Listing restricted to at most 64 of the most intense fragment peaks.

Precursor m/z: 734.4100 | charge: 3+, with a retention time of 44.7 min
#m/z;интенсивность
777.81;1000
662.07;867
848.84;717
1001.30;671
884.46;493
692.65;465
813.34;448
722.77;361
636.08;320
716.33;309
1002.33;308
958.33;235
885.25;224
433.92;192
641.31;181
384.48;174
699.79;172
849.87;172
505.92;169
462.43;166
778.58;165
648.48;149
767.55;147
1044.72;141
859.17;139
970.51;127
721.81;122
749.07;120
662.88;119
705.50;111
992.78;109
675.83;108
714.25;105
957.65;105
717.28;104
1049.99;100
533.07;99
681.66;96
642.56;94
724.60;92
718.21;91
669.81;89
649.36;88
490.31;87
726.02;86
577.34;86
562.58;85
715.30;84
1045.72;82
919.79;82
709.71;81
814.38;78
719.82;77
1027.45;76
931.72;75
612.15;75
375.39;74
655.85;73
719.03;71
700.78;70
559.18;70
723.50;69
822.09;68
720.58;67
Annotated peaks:
m/z 375.39: y3
m/z 767.55: y7
m/z 384.48: y7^2
m/z 433.92: y8^2
m/z 562.58: y11^2
m/z 636.08: y12^2
m/z 692.65: y13^2
m/z 749.07: y14^2
m/z 777.81: y15^2
m/z 813.34: y16^2
m/z 848.84: y17^2
m/z 884.46: y18^2
m/z 957.65: y19^2
m/z 1001.30: y20^2
m/z 1044.72: y21^2
m/z 577.34: b6
m/z 648.48: b7
m/z 705.50: b8
m/z 931.72: b10
m/z 970.51: b20^2
Interpretation: LSSFAAAGLLFLSGVPHSALSR, probability 99%
Calculated monoisotopic mass: 2200.2004 Da | Matched intensity: 48% | Bonds covered: 15 of 21 | Source protein: U3 small nucleolar RNA-associated protein 6 N-terminal domain-containing protein (LINJ_35_1980, A4IB97) | Position in protein: 825-846 | Taxon: Leishmania infantum | Measured neutral mass: 2200.208 Da | Order not shown by the fragments: L12-G14, P16-A19, S21-R22

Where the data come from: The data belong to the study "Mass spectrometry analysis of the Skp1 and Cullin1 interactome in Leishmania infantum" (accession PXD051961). Species sampled: Leishmania infantum. Affinity purification–mass spectrometry was used to define the interactomes of the Cullin-1-RING ligase components SKP1 and CUL1 in Leishmania infantum promastigotes. Lines expressing endogenously tagged 3xmyc-mCherry::SKP1 or 3xmyc-mCherry::CUL1 (three replicates each) were immunoprecipitated with anti-myc beads and compared to the untagged parental Cas9 T7 line (two replicates) as a negative control. Promastigote NP-40 lysates (20 mg protein) immunoprecipitated with anti-myc beads, on-bead trypsin digestion, C18 StageTip desalting; EASY-nLC PicoFrit C18 65 min gradient, Orbitrap Velos DDA top20 CID; Proteome Discoverer/Sequest. Sample details: material: promastigote cells; genotype: parental Cas9 T7 (untagged control); treatment: anti-myc pull-down, no bait (control); extract: anti-myc immunoprecipitate, on-bead tryptic digest. The digesting enzyme was trypsin. MS/MS on LTQ Orbitrap Velos, fragmentation by CID. Fragment tolerance: 0.5 m/z.